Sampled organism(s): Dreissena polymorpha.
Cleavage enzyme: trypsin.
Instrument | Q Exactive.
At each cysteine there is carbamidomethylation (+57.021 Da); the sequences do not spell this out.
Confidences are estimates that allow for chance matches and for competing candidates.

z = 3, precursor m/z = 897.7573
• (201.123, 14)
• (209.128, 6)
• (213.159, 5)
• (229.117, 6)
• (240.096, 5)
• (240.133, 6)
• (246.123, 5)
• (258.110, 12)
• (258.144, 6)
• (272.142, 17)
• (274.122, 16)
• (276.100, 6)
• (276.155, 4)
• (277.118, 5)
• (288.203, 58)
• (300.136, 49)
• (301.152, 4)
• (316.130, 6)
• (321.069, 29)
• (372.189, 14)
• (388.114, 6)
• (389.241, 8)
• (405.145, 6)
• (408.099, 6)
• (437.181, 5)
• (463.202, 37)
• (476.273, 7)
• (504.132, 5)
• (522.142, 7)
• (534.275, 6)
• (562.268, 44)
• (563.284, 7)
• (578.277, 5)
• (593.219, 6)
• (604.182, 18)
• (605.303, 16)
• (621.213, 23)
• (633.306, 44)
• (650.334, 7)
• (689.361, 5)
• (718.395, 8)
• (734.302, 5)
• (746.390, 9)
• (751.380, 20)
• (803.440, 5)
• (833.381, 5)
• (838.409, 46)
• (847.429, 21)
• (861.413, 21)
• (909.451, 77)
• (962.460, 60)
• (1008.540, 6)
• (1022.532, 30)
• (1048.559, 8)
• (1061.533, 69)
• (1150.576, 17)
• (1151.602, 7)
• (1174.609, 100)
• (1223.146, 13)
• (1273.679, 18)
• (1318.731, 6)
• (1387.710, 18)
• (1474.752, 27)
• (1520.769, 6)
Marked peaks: y2 +EK at 276.155, y3 +L at 389.241, y4 +S at 476.273, y6 +SS at 650.334, y7 +T at 751.380, y8 +S at 838.409, y9 +A at 909.451, y10 +I at 1022.532, y11 +Q at 1150.576, b2 +[+26.0157]-LC at 300.136, b3 +Y at 463.202, b4 +V at 562.268, b5 +A at 633.306, b6 +L at 746.390, b7 +D at 861.413, y2-H2O at 258.144, y15-H2O(2+) at 833.381, a2 at 272.142, a4 at 534.275, a6 at 718.395, int(QEM[+15.9949]) at 405.145
Sequences that fit:
1. [+26.0157]-LCYVALDFEQEM[+15.9949]QIASTSSSLEK (highly likely, 90%)
Theoretical neutral mass: 2690.2455 Da
Mass error: +1.7 ppm
Matched intensity: 41%
Bonds covered: 15 of 22
Source protein: Actin (DPMN_090958, A0A9D4QYS5)
Position in protein: 217-239
Species: Dreissena polymorpha
Neutral mass: 2690.250 Da